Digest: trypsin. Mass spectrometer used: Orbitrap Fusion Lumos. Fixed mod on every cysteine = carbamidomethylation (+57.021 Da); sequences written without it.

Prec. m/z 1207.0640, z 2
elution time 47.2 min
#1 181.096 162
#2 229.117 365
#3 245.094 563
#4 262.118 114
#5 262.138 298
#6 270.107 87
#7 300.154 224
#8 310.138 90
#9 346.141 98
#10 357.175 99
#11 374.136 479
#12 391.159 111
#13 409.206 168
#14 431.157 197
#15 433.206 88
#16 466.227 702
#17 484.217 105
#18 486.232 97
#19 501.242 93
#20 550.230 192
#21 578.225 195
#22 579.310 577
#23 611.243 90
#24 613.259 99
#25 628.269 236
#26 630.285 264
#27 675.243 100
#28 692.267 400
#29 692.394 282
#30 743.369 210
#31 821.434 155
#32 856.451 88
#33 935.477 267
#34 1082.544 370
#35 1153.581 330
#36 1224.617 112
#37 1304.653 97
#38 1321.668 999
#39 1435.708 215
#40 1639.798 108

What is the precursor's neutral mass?
The calculation (m/z − 1.00728) × 2 returns 2412.113 Da.

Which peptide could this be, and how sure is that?
IDATPM[Oxidation]EGFNPAAFNEILGFDK (prob. 0.99)

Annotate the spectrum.
262.138 [y2] | 409.206 [y3] | 466.227 [y4] | 579.310 [y5] | 692.394 [y6] | 821.434 [y7] | 935.477 [y8] | 1082.544 [y9] | 1153.581 [y10] | 1224.617 [y11] | 1321.668 [y12] | 1435.708 [y13] | 1639.798 [y15] | 229.117 [b2] | 300.154 [b3] | 1304.653 [y12-NH3] | 245.094 [int PM[Oxidation]] | 262.118 [int FN] | 346.141 [int TPM[Oxidation]] | 357.175 [int NEI] | 374.136 [int PM[Oxidation]E] | 391.159 [int FNE] | 431.157 [int PM[Oxidation]EG] | 433.206 [int LGFD] | 501.242 [int PAAFN] | 578.225 [int PM[Oxidation]EGF] | 630.285 [int PAAFNE] | 692.267 [int PM[Oxidation]EGFN]

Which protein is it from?
Nitroreductase (Fjoh_4887, A5FA80), residues 152 to 173.